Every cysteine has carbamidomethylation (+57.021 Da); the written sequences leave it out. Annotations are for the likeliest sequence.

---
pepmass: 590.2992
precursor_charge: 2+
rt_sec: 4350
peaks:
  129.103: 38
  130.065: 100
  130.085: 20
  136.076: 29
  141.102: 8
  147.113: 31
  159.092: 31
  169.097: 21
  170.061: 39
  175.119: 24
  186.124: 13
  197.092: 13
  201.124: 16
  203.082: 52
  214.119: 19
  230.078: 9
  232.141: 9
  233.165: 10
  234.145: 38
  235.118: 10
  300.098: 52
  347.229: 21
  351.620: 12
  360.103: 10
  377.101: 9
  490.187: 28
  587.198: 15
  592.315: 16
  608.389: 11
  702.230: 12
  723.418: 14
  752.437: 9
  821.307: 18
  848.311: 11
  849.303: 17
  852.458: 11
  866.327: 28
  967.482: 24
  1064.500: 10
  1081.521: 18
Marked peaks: [(129.10, "y1-18"), (130.09, "y1-17"), (147.11, "y1"), (186.12, "a2"), (197.09, "b2-17"), (214.12, "b2"), (234.15, "y2"), (347.23, "y3")]
Possible peptides:
- VNDEDFLISK (0.90)
PTMs: none | Monoisotopic mass: 1178.5819 Da | Precursor mass error: +1.6 ppm | Matched intensity: 22% | Backbone bonds with an ion: 4 of 9 | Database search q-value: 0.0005 | Measured neutral mass: 1178.584 Da | Stretches of unproven order: V1-N2, D3-L7

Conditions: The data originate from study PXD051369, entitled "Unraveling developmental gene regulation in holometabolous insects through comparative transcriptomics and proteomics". Derived from Bombyx mori. Recorded for this sample: material: whole animal; time: egg, freshly laid (white); stage: egg. Proteolysis was carried out with trypsin. Mass spectrometer: Orbitrap Exploris 480. Fragmentation method: HCD.